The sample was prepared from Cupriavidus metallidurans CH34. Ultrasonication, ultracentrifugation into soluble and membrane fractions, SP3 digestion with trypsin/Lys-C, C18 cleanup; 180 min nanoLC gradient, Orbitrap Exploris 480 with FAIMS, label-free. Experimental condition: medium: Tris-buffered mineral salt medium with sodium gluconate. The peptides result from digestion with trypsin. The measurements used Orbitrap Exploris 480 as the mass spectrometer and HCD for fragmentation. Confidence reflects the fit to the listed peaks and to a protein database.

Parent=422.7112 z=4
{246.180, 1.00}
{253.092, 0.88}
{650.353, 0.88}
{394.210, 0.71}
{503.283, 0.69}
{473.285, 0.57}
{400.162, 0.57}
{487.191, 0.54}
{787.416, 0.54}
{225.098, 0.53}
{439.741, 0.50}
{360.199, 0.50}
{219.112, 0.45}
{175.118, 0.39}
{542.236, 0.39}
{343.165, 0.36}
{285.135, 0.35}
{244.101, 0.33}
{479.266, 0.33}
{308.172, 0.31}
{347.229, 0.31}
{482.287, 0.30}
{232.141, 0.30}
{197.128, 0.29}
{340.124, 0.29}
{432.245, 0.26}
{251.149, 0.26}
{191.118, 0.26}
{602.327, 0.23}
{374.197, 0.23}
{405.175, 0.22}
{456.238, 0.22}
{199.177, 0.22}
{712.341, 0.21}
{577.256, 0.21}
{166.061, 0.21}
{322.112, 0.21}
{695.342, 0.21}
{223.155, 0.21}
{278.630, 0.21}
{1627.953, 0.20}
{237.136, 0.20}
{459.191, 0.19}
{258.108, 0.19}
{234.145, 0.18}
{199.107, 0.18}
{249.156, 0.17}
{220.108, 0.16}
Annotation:
  244.101 b4^2
  246.180 y2
  258.108 int(AGE)
  308.172 int(AVH)
  322.112 int(DHS-18)
  340.124 int(DHS)
  394.210 y7^2
  400.162 b3
  405.175 int(FAGE)
  432.245 y4
  479.266 y9^2
  487.191 b4
  503.283 y5
  650.353 y6
  787.416 y7
Match: FDHSPFAVHFAGEVK
Posterior probability: 99%
Calculated mass: 1686.8154 Da; Precursor mass error: +0.1 ppm; Explained intensity: 41%; Protein: 3-oxoacyl-[acyl-carrier-protein] synthase 2 (fabF, Q1LKM3); Position in protein: 41-55; Protein's organism: Cupriavidus metallidurans; Residues the ladder does not order: F1-H3, P5-F6, A7-V8, G12-E13, V14-K15